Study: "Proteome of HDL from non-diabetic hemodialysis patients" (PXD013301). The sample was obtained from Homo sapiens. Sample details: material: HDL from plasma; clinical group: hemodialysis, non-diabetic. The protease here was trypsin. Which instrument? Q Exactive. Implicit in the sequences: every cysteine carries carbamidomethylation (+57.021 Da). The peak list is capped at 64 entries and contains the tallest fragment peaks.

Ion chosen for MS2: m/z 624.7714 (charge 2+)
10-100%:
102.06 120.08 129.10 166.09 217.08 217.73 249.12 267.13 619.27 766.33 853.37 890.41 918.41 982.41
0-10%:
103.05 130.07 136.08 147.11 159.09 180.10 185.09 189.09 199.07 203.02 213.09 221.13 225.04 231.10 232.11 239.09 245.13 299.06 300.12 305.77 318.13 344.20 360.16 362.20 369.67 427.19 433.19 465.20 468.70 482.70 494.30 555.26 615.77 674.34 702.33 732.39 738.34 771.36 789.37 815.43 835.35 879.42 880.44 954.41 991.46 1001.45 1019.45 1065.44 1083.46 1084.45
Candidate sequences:
  M(ox)REWFSETF (confidence 95%)
Mods: oxidation on M1 | Formula: C57H77N13O17S | Calculated monoisotopic mass: 1247.5281 Da | Explained intensity: 74% | Cleavages seen: 6 of 8 | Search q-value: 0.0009 | Organism: Homo sapiens | Peptide ends: one end was not made by the enzyme | Order not shown by the fragments: M1-E3
What each peak is:
120.08: Imm-F
166.09: y(1)
267.13: y(2)
982.41: b(7)
766.33: b(5)
918.41: b(7)-CH4SO
102.06: Imm-E
619.27: b(4)
249.12: y(2)-H2O
853.37: b(6)
217.08: internal SE
702.33: b(5)-CH4SO
318.13: internal SET
835.35: b(6)-H2O
738.34: a(5)
199.07: internal SE-H2O
213.09: internal ET-H2O
789.37: b(6)-CH4SO
954.41: a(7)
465.20: y(4)-H2O
300.12: internal SET-H2O
1019.45: b(8)-CH4SO
231.10: internal ET
482.70: b(7)-H2O++
427.19: b(6)++
615.77: precursor-H2O++
1083.46: b(8)
433.19: b(3)
159.09: Imm-W
189.09: internal SE-CO
1065.44: b(8)-H2O